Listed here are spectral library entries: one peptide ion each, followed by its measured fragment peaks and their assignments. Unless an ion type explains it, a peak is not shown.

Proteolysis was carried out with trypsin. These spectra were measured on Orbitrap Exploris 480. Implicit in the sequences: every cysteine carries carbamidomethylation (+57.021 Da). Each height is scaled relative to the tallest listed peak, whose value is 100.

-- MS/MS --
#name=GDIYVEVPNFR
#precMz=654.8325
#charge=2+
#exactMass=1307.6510
Product m/z | Int. | Ion
120.081 | 5 | F immonium
136.076 | 23 | Y immonium
258.145 | 5 | a(3)
286.140 | 24 | b(3)
449.203 | 5 | b(4)
516.256 | 17 | y(4)-NH3
533.283 | 57 | y(4)
632.351 | 44 | y(5)
743.382 | 7 | y(6)-H2O
761.393 | 100 | y(6)
860.462 | 83 | y(7)
1023.524 | 53 | y(8)
Certainty: firm

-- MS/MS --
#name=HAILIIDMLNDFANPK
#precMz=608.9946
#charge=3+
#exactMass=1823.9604
Product m/z | Int. | Ion
120.081 | 86 | F immonium
186.087 | 14 | internal-AN
209.103 | 17 | b(2)
244.166 | 35 | y(2)
322.187 | 22 | b(3)
358.208 | 17 | y(3)
429.245 | 13 | y(4)
435.271 | 61 | b(4)
548.355 | 85 | b(5)
576.313 | 23 | y(5)
661.439 | 20 | b(6)
691.340 | 26 | y(6)
776.467 | 100 | b(7)
788.354 | 13 | y(7)-NH3
805.383 | 76 | y(7)
907.508 | 39 | b(8)
918.467 | 30 | y(8)
Certainty: firm

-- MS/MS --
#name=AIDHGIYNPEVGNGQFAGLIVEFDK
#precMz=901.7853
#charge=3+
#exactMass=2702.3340
Product m/z | Int. | Ion
120.081 | 6 | F immonium
199.108 | 5 | internal-PE-CO
227.103 | 14 | internal-PE
229.094 | 4 | internal-GNG
262.140 | 7 | y(2)
326.171 | 4 | internal-PEV
409.208 | 13 | y(3)
437.214 | 4 | b(4)
494.236 | 10 | b(5)
520.240 | 5 | y(4)-H2O
538.251 | 18 | y(4)
554.257 | 4 | internal-PEVGNG
579.325 | 7 | a(6)
607.320 | 19 | b(6)
637.319 | 23 | y(5)
682.315 | 4 | b(13)-NH3++
750.402 | 16 | y(6)
770.382 | 19 | b(7)
863.487 | 6 | y(7)
867.399 | 10 | b(8)-NH3
884.425 | 100 | b(8)
920.508 | 37 | y(8)
981.483 | 9 | b(9)
991.545 | 39 | y(9)
1082.525 | 9 | a(10)
1093.498 | 8 | b(10)-NH3
1110.521 | 48 | b(10)
1138.614 | 39 | y(10)
1181.593 | 4 | a(11)
1209.590 | 25 | b(11)
1249.644 | 4 | y(11)-NH3
1323.695 | 11 | y(12)
1477.734 | 6 | y(14)-NH3
1494.758 | 16 | y(14)
1548.715 | 6 | b(15)-NH3
1695.785 | 4 | b(16)-NH3
Certainty: firm

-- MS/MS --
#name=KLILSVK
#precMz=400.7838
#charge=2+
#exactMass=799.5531
Product m/z | Int. | Ion
129.102 | 100 | y(1)-H2O
130.086 | 41 | y(1)-NH3
147.113 | 62 | y(1)
246.182 | 26 | y(2)
333.214 | 21 | y(3)
446.297 | 21 | y(4)
559.381 | 57 | y(5)
672.465 | 67 | y(6)
Certainty: firm

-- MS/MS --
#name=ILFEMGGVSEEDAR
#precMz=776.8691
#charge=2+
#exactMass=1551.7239
Product m/z | Int. | Ion
120.081 | 37 | F immonium
175.119 | 5 | y(1)
199.180 | 27 | a(2)
227.176 | 28 | b(2)
233.165 | 4 | internal-LF-CO
246.156 | 21 | y(2)
249.124 | 8 | internal-FE-CO
261.160 | 5 | internal-LF
277.119 | 18 | internal-FE
361.182 | 3 | y(3)
374.244 | 7 | b(3)
390.202 | 9 | internal-LFE
408.159 | 4 | internal-FEM
475.292 | 3 | a(4)
490.226 | 5 | y(4)
503.286 | 6 | b(4)
521.243 | 3 | internal-LFEM
619.268 | 6 | y(5)
706.300 | 35 | y(6)
805.370 | 9 | y(7)
862.390 | 26 | y(8)
919.411 | 100 | y(9)
1050.452 | 82 | y(10)
1161.483 | 8 | y(11)-H2O
1179.494 | 50 | y(11)
1326.562 | 64 | y(12)
1439.647 | 6 | y(13)
Certainty: firm